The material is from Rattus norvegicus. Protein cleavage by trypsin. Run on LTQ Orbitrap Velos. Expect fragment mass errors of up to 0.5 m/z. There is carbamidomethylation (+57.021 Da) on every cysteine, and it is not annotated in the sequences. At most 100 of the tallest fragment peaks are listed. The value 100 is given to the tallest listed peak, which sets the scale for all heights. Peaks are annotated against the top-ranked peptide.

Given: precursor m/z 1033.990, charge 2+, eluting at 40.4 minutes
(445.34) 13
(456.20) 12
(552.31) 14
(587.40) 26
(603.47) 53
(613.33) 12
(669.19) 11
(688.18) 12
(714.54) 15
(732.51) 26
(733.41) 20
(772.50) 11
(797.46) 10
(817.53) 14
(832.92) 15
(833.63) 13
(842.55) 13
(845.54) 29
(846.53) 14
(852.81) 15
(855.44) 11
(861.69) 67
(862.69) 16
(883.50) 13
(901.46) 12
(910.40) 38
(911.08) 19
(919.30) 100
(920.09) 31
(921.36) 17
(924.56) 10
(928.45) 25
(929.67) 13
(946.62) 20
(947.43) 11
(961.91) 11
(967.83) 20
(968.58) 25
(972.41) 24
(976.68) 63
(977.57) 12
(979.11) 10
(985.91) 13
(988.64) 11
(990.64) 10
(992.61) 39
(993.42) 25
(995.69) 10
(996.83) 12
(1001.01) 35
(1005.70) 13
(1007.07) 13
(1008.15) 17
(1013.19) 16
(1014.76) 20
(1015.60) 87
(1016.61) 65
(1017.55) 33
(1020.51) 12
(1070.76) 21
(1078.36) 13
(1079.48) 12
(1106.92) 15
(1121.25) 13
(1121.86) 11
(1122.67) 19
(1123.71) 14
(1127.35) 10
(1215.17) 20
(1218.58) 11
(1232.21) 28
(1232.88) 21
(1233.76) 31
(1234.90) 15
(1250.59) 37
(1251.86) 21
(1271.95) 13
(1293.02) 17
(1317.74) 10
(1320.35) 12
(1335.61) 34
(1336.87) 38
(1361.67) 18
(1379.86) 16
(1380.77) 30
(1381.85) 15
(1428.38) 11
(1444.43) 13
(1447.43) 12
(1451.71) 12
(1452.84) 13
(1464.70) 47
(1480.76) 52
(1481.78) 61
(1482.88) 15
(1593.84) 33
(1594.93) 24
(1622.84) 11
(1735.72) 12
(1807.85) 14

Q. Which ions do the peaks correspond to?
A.
445.34: y4+
456.20: b4-H2O+
587.40: b5+
603.47: y6+
732.51: y7+
797.46: y14++
817.53: b7+
845.54: y8+
846.53: y8+ isotope
861.69: y15++
919.30: y16++
928.45: b8-H2O+
976.68: y17++
992.61: y9+
993.42: y9+ isotope
1250.59: y11+
1317.74: b11-H2O+
1335.61: b11+
1361.67: y12-H2O+
1379.86: y12+
1464.70: b12+
1480.76: y13+
1593.84: y14+
1594.93: y14+ isotope
1622.84: b14+

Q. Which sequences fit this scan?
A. DDDKLTEEEFIEGTLANK
Match confidence: almost certain, 99%
Not ruled out: none